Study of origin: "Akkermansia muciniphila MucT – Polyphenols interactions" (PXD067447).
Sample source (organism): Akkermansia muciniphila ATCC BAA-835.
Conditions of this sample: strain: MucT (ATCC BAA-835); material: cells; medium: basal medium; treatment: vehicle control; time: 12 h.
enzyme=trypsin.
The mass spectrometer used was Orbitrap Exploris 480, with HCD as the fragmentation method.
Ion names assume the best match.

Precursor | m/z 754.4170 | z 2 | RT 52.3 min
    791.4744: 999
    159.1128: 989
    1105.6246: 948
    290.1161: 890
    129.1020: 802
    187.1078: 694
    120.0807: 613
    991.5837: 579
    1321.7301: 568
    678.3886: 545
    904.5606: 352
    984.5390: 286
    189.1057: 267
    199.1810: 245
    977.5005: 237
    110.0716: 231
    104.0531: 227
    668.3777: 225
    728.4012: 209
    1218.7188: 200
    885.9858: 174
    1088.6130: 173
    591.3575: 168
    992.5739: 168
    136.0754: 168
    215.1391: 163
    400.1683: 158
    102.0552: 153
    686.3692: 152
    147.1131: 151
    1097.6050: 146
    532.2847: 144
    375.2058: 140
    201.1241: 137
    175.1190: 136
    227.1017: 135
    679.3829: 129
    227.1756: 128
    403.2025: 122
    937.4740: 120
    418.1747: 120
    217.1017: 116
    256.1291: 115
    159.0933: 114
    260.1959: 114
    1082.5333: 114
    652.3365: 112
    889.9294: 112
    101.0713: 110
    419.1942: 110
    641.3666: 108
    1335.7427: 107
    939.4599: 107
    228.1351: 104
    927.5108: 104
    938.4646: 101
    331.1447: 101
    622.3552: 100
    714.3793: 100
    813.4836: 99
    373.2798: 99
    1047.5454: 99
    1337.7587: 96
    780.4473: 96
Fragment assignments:
147.1131: y1 +K
260.1959: y2 +L
373.2798: y3 +L
591.3575: y5 +SM
678.3886: y6 +S
791.4744: y7 +I
904.5606: y8 +I
991.5837: y9 +S
1105.6246: y10 +N
1218.7188: y11 +I
1321.7301: y12 +C
187.1078: b2 +SV
290.1161: b3 +C
403.2025: b4 +I
129.1020: y1-H2O
1088.6130: y10-NH3
159.1128: a2
375.2058: a4
189.1057: int CI-CO
199.1810: int II-CO
201.1241: int SI
217.1017: int CI
227.1756: int II
228.1351: int IN
331.1447: int CIN
418.1747: int CINS
419.1942: int ISSM
104.0531: M immonium
Best candidate: SVCINSIISSMLLK (prob. 99%)
Formula: C65H118N16O20S2 | Calculated mass: 1506.8150 Da | Mass error: +3.0 ppm | Bonds covered: 11 of 13 | Organism: Akkermansia muciniphila